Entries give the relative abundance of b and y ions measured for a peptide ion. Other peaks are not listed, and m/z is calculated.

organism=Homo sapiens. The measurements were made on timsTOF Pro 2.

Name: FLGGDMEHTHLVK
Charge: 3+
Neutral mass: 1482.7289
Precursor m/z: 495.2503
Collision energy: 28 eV
(1223.584) 485 <y11>
(1166.562) 557 <y10>
(1109.541) 157 <y9>
(994.514) 414 <y8>
(863.473) 471 <y7>
(734.431) 557 <y6>
(668.838) 171 <y12++>
(612.296) 828 <y11++>
(597.372) 685 <y5>
(583.785) 956 <y10++>
(563.243) 728 <b10++>
(555.274) 571 <y9++>
(497.761) 442 <y8++>
(496.324) 328 <y4>
(432.240) 642 <y7++>
(359.265) 999 <y3>
(261.160) 342 <b2>
(246.181) 685 <y2>

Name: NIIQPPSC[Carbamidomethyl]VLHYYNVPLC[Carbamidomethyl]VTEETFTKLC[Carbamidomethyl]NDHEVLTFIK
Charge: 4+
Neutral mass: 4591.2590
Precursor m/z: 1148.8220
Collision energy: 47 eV
(1504.249) 139 <y25++>
(1397.693) 139 <y23++>
(1375.667) 771 <y11>
(1212.609) 126 <y20++>
(1009.514) 341 <b9>
(986.567) 632 <y8>
(983.509) 999 <y16++>
(793.395) 632 <b13++>
(566.330) 291 <b5>
(469.277) 480 <b4>
(341.218) 582 <b3>
(228.134) 126 <b2>

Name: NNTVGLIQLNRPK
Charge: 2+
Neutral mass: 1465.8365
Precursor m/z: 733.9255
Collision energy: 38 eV
(1238.758) 165 <y11>
(1223.686) 76 <b11>
(1137.710) 420 <y10>
(1038.642) 999 <y9>
(981.620) 241 <y8>
(868.536) 482 <y7>
(755.452) 379 <y6>
(627.394) 110 <y5>
(599.315) 331 <b6>
(514.310) 324 <y4>
(486.231) 276 <b5>
(429.209) 76 <b4>
(400.267) 365 <y3>
(330.141) 365 <b3>
(229.093) 386 <b2>

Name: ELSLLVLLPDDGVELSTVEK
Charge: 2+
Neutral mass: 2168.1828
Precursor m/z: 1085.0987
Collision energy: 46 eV
(1693.926) 62 <b16>
(1613.863) 74 <y15>
(1514.795) 348 <y14>
(1401.711) 273 <y13>
(1364.767) 161 <b13>
(1288.627) 999 <y12>
(1191.574) 62 <y11>
(961.520) 130 <y9>
(881.571) 360 <b8>
(805.430) 124 <y7>
(768.487) 658 <b7>
(676.388) 143 <y6>
(655.403) 571 <b6>
(563.304) 230 <y5>
(556.334) 881 <b5>
(476.271) 292 <y4>
(443.250) 316 <b4>
(330.166) 230 <b3>

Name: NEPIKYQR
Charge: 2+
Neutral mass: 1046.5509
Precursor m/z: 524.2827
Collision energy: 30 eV
(804.473) 661 <y6>
(707.420) 338 <y5>
(594.336) 400 <y4>
(466.241) 584 <y3>
(303.178) 999 <y2>

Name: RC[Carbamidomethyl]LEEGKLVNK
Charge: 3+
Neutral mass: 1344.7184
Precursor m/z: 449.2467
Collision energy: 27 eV
(745.330) 534 <b6>
(688.308) 637 <b5>
(559.266) 172 <b4>
(493.758) 568 <b8++>
(473.308) 620 <y4>
(360.224) 999 <y3>
(261.156) 172 <y2>